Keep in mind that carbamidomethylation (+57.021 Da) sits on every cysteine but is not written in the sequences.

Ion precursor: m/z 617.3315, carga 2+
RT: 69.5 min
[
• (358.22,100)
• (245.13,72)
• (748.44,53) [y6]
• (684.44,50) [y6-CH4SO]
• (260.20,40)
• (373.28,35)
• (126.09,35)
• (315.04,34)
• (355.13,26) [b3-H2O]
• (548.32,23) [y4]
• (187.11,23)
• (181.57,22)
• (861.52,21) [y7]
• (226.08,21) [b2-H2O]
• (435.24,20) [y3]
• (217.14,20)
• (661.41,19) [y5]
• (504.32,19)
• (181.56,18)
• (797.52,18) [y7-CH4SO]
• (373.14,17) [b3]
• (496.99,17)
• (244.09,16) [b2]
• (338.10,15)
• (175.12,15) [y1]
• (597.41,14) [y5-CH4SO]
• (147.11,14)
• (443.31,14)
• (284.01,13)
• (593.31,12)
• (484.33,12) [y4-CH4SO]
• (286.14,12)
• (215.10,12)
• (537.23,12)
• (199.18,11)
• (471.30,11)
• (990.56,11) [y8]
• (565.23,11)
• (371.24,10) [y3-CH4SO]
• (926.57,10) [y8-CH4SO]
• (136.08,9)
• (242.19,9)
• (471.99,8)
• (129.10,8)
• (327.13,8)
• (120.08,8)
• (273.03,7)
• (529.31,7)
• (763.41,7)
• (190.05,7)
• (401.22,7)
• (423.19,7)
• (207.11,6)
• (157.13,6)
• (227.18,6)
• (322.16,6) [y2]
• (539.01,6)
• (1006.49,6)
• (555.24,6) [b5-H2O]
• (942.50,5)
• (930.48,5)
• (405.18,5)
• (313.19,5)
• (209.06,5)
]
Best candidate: ENELSLLLM(ox)R 99%
PTMs: oxidation on M9 | Bonds covered: 8 of 9 | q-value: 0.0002 | From protein: ATP-dependent bile acid permease (YBT1, P32386) | Position in protein: 588-597 | Neutral mass: 1232.648 Da | Order not shown by the fragments: E1-N2

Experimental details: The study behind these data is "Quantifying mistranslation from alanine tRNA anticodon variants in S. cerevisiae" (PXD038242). Organism(s): Saccharomyces cerevisiae. Recorded for this sample: material: cells; medium: medium lacking leucine and uracil. The proteins were cleaved with trypsin. Data were collected with HCD fragmentation on Orbitrap Eclipse.